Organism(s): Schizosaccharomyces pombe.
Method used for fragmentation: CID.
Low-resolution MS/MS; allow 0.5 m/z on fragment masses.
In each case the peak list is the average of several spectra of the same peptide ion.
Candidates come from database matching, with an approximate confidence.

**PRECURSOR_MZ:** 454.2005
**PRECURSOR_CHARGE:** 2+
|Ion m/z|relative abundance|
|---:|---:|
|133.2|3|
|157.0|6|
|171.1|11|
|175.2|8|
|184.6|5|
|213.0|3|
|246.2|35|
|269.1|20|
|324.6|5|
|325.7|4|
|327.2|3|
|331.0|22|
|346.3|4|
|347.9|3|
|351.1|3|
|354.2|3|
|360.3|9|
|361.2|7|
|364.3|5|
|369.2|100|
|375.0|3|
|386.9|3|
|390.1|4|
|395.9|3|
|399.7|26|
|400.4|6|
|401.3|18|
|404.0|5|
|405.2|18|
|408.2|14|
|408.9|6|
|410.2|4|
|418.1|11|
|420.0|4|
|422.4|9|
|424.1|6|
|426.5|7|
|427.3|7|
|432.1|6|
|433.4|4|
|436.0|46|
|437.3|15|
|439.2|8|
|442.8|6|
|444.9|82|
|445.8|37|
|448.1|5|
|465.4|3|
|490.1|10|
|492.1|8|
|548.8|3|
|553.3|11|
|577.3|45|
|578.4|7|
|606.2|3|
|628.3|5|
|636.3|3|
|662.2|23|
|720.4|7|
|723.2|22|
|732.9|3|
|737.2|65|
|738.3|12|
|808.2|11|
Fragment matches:
- 175.2: y1 +R
- 246.2: y2 +A
- 490.1: y4 +ED
- 577.3: y5 +S
- 737.2: y6 +C(cam)
- 369.2: y6^2
- 808.2: y7 +A
- 171.1: b2 +VA
- 331.0: b3 +C(cam)
- 418.1: b4 +S
- 662.2: b6 +ED
- 157.0: y1-18
- 360.3: y6-18^2
- 444.9: parent-18^2
- 578.4: y5 isotope
- 738.3: y6 isotope
Best hit: VAC(cam)SEDAR
Confidence in the match: almost certain, 99%
Chemical formula: C34H58N12O15S
Theoretical neutral mass: 906.3865 Da
Bond coverage: 6 of 7
Order taken from the database: E5-D6